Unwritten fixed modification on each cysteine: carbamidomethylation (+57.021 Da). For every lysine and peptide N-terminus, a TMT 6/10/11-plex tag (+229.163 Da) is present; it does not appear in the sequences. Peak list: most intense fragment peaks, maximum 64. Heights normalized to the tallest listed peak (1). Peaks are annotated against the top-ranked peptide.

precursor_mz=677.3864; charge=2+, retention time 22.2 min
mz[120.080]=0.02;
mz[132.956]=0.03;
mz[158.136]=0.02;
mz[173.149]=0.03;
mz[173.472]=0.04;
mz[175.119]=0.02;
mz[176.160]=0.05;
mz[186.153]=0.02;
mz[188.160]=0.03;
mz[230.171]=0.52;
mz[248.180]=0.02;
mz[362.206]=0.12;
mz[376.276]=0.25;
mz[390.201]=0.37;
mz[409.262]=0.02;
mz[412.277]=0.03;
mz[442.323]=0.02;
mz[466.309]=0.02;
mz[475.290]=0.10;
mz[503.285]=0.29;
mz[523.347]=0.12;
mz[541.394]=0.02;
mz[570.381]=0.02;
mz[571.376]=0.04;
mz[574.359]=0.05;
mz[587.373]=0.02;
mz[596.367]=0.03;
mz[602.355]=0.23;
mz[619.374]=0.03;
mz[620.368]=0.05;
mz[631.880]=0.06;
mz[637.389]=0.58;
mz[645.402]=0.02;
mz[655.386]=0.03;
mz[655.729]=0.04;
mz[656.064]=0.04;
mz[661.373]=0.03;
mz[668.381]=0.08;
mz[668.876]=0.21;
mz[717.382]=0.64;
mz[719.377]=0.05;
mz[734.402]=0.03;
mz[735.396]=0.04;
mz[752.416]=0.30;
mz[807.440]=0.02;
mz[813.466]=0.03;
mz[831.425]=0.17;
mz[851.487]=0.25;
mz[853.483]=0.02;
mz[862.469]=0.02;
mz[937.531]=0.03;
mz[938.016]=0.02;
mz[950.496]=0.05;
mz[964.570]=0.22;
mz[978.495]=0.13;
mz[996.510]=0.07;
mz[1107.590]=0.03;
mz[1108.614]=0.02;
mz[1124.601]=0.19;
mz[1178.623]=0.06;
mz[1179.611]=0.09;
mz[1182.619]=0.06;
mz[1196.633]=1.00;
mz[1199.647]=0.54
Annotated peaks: 376.276 (y1), 523.347 (y2), 637.389 (y3), 752.416 (y4), 851.487 (y5), 964.570 (y6), 390.201 (b1), 503.285 (b2), 602.355 (b3), 717.382 (b4), 831.425 (b5), 978.495 (b6), 619.374 (y3-H2O), 620.368 (y3-NH3), 734.402 (y4-H2O), 735.396 (y4-NH3), 362.206 (a1), 475.290 (a2), 574.359 (a3), 950.496 (a6), 668.381 (prec-H2O++), 668.876 (prec-NH3++), 120.080 (F immonium), 230.171 (whole tag)
Leading candidate: CLVDNFK
Conf.: firm
Precursor error: +4.0 ppm
Intensity explained: 62%
Bond coverage: 6 of 6
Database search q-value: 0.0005
Protein match: Golgi apparatus protein 1 (CHLRE_01g005050v5, A8JFZ2)
Residues: 695-701

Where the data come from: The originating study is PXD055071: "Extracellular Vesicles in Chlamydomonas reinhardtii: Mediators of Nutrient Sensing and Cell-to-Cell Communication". The biological source of the sample is Chlamydomonas reinhardtii. Sample details: material: extracellular vesicles from culture medium. Digest: trypsin. Mass spectrometer: Orbitrap Fusion. Fragmentation method: HCD.